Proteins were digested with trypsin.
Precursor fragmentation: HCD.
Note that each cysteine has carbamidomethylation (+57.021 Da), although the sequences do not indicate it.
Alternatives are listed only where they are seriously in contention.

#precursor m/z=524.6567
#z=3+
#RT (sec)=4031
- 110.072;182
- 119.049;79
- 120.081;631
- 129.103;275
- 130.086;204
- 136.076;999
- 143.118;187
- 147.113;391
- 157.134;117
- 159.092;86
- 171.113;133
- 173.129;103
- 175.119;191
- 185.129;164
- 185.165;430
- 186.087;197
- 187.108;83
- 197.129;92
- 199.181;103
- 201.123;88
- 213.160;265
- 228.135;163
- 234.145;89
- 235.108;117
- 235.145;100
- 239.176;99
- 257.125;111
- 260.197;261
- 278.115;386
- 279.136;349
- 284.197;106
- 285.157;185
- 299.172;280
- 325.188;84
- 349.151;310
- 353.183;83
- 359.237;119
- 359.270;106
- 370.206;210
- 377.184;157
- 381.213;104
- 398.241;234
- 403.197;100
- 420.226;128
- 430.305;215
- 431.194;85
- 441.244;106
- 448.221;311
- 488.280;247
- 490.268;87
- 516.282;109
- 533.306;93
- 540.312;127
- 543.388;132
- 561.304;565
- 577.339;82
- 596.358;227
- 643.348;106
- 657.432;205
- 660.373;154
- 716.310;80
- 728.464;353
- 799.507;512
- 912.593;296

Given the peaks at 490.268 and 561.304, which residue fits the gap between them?
The separation is 71.036, consistent with alanine (A) at residue mass 71.037.

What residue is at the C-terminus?
Lysine [K].

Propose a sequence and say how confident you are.
IVYNAVLAANLAVLK (99%)

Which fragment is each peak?
y1-18 (129.103) | y1-17 (130.086) | imm. Y (136.076) | int. AV-28 (143.118) | y1 (147.113) | int. LA-28 (157.134) | int. AV (171.113) | int. LA (185.129) | a2 (185.165) | int. NA (186.087) | b2 (213.160) | int. NL (228.135) | int. AAN (257.125) | y2 (260.197) | int. YN (278.115) | int. AVL (284.197) | int. NAV (285.157) | int. ANL (299.172) | int. YNA (349.151) | y3 (359.270) | int. VYN (377.184) | int. NAVL (398.241) | y4 (430.305) | int. VYNA (448.221) | b4 (490.268) | a5 (533.306) | y5 (543.388) | b5 (561.304) | b6-17 (643.348) | y6 (657.432) | b6 (660.373) | y7 (728.464) | y8 (799.507) | y9 (912.593)

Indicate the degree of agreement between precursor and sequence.
The deviation from the calculated m/z of 524.6555 is +2.3 ppm.

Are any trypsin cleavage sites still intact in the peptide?
No missed cleavages.

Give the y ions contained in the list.
y1, y2, y3, y4, y5, y6, y7, y8 and y9.

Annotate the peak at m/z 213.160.
m/z 213.160 is identified as b2, representing the first 2 residues (IV), charge 1+.